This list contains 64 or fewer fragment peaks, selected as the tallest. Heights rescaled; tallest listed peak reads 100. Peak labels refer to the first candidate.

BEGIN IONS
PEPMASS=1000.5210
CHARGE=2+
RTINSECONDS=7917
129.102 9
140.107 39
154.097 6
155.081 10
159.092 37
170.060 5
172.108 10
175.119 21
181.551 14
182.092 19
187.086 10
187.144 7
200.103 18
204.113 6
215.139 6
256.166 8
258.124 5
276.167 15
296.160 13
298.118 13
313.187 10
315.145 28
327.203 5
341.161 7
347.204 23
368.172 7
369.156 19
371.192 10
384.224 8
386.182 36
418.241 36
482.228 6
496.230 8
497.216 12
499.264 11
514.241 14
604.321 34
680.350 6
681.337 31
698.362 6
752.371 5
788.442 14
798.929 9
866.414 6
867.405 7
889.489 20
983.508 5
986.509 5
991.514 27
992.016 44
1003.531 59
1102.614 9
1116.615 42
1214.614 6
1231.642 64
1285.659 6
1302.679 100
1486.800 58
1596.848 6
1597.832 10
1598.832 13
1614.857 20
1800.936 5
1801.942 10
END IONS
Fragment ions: 175.119 -> y1; 276.167 -> y2; 347.204 -> y3; 418.241 -> y4; 604.321 -> y5; 788.442 -> y6; 889.489 -> y7; 1003.531 -> y8; 1116.615 -> y9; 1231.642 -> y10; 1302.679 -> y11; 1486.800 -> y12; 1614.857 -> y13; 1800.936 -> y14; 200.103 -> b2; 386.182 -> b3; 514.241 -> b4; 698.362 -> b5; 986.509 -> y8-NH3; 1214.614 -> y10-NH3; 1285.659 -> y11-NH3; 1596.848 -> y13-H2O; 1597.832 -> y13-NH3; 798.929 -> y13-H2O++; 182.092 -> b2-H2O; 368.172 -> b3-H2O; 369.156 -> b3-NH3; 496.230 -> b4-H2O; 497.216 -> b4-NH3; 680.350 -> b5-H2O; 681.337 -> b5-NH3; 752.371 -> b6-NH3; 866.414 -> b7-H2O; 867.405 -> b7-NH3; 172.108 -> a2; 991.514 -> parent-H2O++; 992.016 -> parent-NH3++; 256.166 -> internal-K(prop)A; 258.124 -> internal-AW; 313.187 -> internal-QK(prop); 315.145 -> internal-WQ; 371.192 -> internal-K(prop)AD; 384.224 -> internal-QK(prop)A; 499.264 -> internal-WQK(prop); 159.092 -> Imm-W; 1598.832 -> y13-NH3 M+1; 1801.942 -> y14 M+1
Candidate: QAWQK(prop)ADINTK(prop)WAATR
Certainty: fairly high, 90%
Other candidates: none
Mods: propionylation on K5 and propionylation on K11
Backbone bonds with an ion: 14 of 15
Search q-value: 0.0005
From protein: Large ribosomal subunit protein eL14 (RPL14, P50914)
Protein's organism: Homo sapiens

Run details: Species listed for the study: Escherichia coli and Homo sapiens. Recorded for this sample: strain: A549; material: cells; treatment: 4% formaldehyde fixation; dose: 1 mM labeling reagent; time: 30 min labeling; medium: Ham's F-12K with 10% FBS. The proteins underwent trypsin digestion. Fragment spectra were generated by HCD and measured on Orbitrap Eclipse.